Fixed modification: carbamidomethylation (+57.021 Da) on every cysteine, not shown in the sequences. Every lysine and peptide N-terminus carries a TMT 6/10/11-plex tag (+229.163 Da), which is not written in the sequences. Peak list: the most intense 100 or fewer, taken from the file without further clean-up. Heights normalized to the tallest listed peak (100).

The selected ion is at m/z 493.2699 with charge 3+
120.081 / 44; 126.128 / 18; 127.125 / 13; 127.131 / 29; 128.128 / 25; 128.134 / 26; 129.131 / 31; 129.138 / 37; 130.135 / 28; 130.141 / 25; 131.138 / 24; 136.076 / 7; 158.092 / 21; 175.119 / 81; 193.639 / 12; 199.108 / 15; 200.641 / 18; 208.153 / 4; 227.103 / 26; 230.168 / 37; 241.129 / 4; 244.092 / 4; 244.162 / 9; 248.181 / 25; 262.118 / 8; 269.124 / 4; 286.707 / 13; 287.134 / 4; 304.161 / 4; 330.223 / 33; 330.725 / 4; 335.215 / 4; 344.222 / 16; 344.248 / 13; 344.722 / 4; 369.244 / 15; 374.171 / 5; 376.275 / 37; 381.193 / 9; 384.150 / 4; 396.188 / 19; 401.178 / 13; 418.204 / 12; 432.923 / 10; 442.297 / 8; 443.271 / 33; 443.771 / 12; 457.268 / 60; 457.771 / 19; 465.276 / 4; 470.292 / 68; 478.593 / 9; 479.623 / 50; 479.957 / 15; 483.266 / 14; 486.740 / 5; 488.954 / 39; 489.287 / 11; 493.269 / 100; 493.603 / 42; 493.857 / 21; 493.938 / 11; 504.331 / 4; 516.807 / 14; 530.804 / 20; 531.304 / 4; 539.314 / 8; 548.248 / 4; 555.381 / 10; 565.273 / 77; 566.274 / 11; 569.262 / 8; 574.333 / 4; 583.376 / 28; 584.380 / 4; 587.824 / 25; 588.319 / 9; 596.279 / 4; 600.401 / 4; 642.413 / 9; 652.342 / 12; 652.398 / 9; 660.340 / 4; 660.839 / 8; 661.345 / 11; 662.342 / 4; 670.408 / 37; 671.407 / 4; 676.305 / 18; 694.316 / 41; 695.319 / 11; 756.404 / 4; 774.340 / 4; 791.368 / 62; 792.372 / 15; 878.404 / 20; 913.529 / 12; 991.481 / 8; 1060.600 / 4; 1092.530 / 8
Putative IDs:
1. RTLSPEFNER - 99%
PTMs: only the fixed ones | Chemical formula: C61[13C]4H105N18[15N]O20 | Calculated mass: 1476.7888 Da | Mass error: -0.6 ppm | Bond coverage: 9 of 9 | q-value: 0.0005 | From protein: Extended synaptotagmin-1 (ESYT1, Q9BSJ8) | Location: 1031-1040 | Organism: Homo sapiens | Observed mass: 1476.788 Da | Residues whose order the peaks leave open: none
Annotation:
175.119: y1
304.161: y2
418.204: y3
565.273: y4
694.316: y5
791.368: y6
396.188: y6^2
878.404: y7
991.481: y8
1092.530: y9
193.639: b1^2
244.162: b2^2
600.401: b3
344.222: b4^2
913.529: b6
457.268: b6^2
1060.600: b7
530.804: b7^2
587.824: b8^2
652.342: b9^2
158.092: y1-NH3
287.134: y2-NH3
401.178: y3-NH3
548.248: y4-NH3
676.305: y5-H2O
774.340: y6-NH3
470.292: b2-NH3
583.376: b3-NH3
670.408: b4-NH3
335.215: b4-H2O^2
493.269: precursor^3
199.108: int(PE-CO)
227.103: int(PE)
244.092: int(NE)
262.118: int(FN)
374.171: int(PEF)
120.081: immonium F
230.168: cleaved tag
126.128: reporter
127.125: reporter
127.131: reporter
128.128: reporter
128.134: reporter
129.131: reporter
129.138: reporter
130.135: reporter
130.141: reporter
131.138: reporter
344.722: b4^2 M+1
457.771: b6^2 M+1
493.603: precursor^3 M+1
493.938: precursor^3 M+2
531.304: b7^2 M+1
566.274: y4 M+1
584.380: b3-NH3 M+1
671.407: b4-NH3 M+1
695.319: y5 M+1
792.372: y6 M+1

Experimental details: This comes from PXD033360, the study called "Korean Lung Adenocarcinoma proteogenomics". Material from Homo sapiens was analysed. Experimental condition: material: lung tissue; clinical group: never-smoker lung adenocarcinoma without EGFR or ALK alteration; extract: tryptic peptides, high-pH reversed-phase fraction, global proteome; fraction: 7. Protease for the digest: trypsin. Instrument = Q Exactive; fragmentation = HCD.